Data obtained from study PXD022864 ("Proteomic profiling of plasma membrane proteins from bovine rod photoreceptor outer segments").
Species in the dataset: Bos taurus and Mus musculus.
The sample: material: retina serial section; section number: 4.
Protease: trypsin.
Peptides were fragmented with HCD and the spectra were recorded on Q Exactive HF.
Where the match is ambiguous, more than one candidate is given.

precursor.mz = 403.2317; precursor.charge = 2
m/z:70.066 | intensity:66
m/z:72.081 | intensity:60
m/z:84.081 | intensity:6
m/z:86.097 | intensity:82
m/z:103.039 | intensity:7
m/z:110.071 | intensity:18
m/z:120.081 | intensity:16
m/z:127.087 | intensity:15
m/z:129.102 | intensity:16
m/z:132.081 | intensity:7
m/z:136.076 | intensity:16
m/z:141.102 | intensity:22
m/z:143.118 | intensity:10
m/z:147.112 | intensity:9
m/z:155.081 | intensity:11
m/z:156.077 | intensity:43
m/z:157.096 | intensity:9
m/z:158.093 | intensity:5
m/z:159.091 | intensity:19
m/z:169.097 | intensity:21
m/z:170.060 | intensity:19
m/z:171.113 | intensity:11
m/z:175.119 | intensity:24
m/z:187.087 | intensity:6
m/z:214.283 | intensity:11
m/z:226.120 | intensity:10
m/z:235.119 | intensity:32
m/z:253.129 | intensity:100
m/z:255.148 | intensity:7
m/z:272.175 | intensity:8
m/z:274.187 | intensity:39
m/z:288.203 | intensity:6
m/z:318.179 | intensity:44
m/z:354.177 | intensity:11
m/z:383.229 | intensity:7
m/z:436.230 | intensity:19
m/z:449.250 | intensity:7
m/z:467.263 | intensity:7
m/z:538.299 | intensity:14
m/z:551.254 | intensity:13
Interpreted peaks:
- 70.066: immonium P
- 86.097: immonium L/I
- 110.071: immonium H
- 127.087: int GP-CO
- 141.102: int PA-CO
- 143.118: a2
- 155.081: int GP
- 156.077: y1
- 169.097: int PA
- 171.113: b2
- 226.120: int GPA
- 235.119: y2-H2O
- 253.129: y2
- 318.179: y6++
- 354.177: y3
- 383.229: int PALT
- 449.250: y4-H2O
- 467.263: y4
- 538.299: y5
Likeliest peptide: LGPALTPH
Conf.: 0.99
Alternative assignments: none
Elemental formula: C37H60N10O10
Mass error: -0.7 ppm
Explained intensity: 62%
Backbone bonds with an ion: 6 of 7
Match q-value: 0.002
Protein match: Serine/threonine-protein phosphatase with EF-hands 2 (Ppef2, O35385)
Location: 529-536
Species: Mus musculus
Neutral mass: 804.449 Da
Order not fixed by the main ion series: L1-G2